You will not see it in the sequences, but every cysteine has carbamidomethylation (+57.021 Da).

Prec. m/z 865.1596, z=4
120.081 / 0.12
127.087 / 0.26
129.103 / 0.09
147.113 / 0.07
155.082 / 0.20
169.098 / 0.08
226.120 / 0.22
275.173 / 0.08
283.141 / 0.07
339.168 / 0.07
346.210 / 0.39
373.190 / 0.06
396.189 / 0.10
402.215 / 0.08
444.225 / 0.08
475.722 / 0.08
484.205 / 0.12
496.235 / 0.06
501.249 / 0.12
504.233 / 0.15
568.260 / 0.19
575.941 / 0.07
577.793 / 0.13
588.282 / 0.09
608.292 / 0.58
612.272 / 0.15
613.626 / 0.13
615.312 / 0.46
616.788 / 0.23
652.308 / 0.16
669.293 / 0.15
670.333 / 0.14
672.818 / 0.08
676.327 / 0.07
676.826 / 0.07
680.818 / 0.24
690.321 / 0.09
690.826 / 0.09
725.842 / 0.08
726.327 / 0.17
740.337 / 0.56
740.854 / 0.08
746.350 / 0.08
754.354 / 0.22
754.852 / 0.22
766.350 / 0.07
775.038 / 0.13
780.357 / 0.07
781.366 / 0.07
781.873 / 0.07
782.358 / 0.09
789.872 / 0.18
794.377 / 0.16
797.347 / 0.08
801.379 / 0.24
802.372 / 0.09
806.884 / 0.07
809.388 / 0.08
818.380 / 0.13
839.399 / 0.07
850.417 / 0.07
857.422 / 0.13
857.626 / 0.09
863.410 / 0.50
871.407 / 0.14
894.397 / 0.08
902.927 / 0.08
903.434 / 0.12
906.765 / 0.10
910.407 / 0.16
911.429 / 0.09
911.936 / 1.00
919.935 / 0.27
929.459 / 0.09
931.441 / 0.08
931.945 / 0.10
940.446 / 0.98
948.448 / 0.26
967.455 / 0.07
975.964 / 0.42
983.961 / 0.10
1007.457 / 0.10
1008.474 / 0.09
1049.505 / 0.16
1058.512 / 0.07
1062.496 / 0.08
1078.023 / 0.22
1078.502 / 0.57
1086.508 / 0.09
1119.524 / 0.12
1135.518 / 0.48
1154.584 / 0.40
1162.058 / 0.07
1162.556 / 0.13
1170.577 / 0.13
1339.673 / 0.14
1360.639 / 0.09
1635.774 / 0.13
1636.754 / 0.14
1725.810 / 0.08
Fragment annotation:
- imm(F), 120.081
- internal PG-CO, 127.087
- y1-H2O, 129.103
- y1, 147.113
- internal PG, 155.082
- internal AP, 169.098
- b3, 226.120
- y3, 275.173
- b4, 283.141
- internal P(+15.99)GPA, 339.168
- y4, 346.210
- internal PAGF, 373.190
- internal P(+15.99)GPAG, 396.189
- internal PAGFA, 444.225
- internal PP(+15.99)GTD, 484.205
- internal PAGFAG, 501.249
- b11²⁺, 504.233
- b13²⁺, 568.260
- y19³⁺, 575.941
- y13²⁺, 577.793
- y20³⁺, 608.292
- internal PGDRGE, 612.272
- y7, 615.312
- b14²⁺, 616.788
- b15²⁺, 652.308
- y15²⁺, 670.333
- b16²⁺, 680.818
- b8, 740.337
- b17²⁺, 754.354
- b17²⁺ M+1, 754.852
- y26³⁺, 775.038
- b18-NH3²⁺, 781.366
- b18-NH3²⁺ M+1, 781.873
- b18²⁺, 789.872
- y9, 801.379
- y18²⁺, 806.884
- b19²⁺, 818.380
- y19²⁺, 863.410
- y20-H2O²⁺, 902.927
- y20-H2O²⁺ M+1, 903.434
- y31³⁺, 906.765
- b10, 910.407
- y20²⁺, 911.936
- y21-H2O²⁺, 931.441
- y21-H2O²⁺ M+1, 931.945
- y21²⁺, 940.446
- b32³⁺, 948.448
- y22-NH3²⁺, 967.455
- y22²⁺, 975.964
- b11, 1007.457
- y23²⁺, 1049.505
- b12, 1078.502
- b13, 1135.518
- y13, 1154.584
- y26²⁺, 1162.058
- y26²⁺ M+1, 1162.556
- y15, 1339.673
- b16, 1360.639
- b19, 1635.774
- y19, 1725.810
First choice: GAPGDRGEP(+15.99)GPAGPAGFAGPP(+15.99)GTDGQPGAKGEPGDAGAK
Match probability: 70%
Lower-ranked matches: something unlisted (confidence 30%)

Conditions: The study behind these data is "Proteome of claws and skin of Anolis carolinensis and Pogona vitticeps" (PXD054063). Species listed for the study: Anolis carolinensis and Pogona vitticeps. Tissue lysed in urea/thiourea/CHAPSO/DTT at 70 °C, homogenized, reduced, alkylated, SP3 bead cleanup, trypsin/LysC digestion, SPE; nano-LC Ultimate 3000 with Orbitrap Exploris 480 and FAIMS. The sample: material: back skin. Digestion enzyme: trypsin. Peptides were fragmented with HCD and the spectra were recorded on Orbitrap Exploris 480.